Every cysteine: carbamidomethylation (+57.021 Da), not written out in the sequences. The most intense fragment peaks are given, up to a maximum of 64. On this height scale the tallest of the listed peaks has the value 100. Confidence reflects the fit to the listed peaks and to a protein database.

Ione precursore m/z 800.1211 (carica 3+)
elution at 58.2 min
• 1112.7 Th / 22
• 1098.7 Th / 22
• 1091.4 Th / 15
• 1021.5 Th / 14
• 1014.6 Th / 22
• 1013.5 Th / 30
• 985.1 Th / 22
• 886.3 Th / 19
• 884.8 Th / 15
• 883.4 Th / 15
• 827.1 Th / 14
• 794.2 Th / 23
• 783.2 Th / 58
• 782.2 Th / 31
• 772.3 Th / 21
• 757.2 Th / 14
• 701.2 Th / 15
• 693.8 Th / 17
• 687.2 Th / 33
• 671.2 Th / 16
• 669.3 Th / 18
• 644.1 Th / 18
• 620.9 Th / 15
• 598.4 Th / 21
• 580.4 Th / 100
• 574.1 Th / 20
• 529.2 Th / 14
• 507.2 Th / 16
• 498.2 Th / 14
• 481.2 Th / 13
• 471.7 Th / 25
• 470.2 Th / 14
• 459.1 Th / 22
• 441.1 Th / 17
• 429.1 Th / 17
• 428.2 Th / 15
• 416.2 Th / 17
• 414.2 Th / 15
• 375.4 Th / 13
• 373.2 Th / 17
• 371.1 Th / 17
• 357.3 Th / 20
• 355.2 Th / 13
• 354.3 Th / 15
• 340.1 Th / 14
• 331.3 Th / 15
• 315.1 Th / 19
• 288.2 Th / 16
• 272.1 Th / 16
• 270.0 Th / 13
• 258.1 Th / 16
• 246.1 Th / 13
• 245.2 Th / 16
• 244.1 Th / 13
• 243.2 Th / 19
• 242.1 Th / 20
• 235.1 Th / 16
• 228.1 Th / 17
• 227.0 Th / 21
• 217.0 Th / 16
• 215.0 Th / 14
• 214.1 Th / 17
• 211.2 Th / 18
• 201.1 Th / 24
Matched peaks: 201.1 is b2; 315.1 is b3; 371.1 is y3; 414.2 is b4; 580.4 is y9^2+ or b6-H2O; 598.4 is b6; 794.2 is prec-H2O^3+; 1112.7 is b19^2+
Candidates, best first:
1) SLNVALRQELDLFVCLRPVR (0.90)
Calculated monoisotopic mass: 2397.3315 Da
Matched intensity: 19%
Protein: Isocitrate dehydrogenase [NADP] (icd, P39126)
Protein positions: 104-123
Species: Bacillus subtilis
Observed mass: 2397.341 Da
Residues whose order the peaks leave open: S1-L2, A5-L6, R7-R17, P18-V19

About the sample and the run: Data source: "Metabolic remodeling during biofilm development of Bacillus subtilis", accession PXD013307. The sample was sourced from Bacillus subtilis subsp. subtilis NCIB 3610 = ATCC 6051 = DSM 10. The sample: strain: NCIB 3610; material: pellicle biofilm cells; time: 32 h. Digest: trypsin. Fragmentation | HCD. MS2 resolution: low (0.5 m/z tolerance).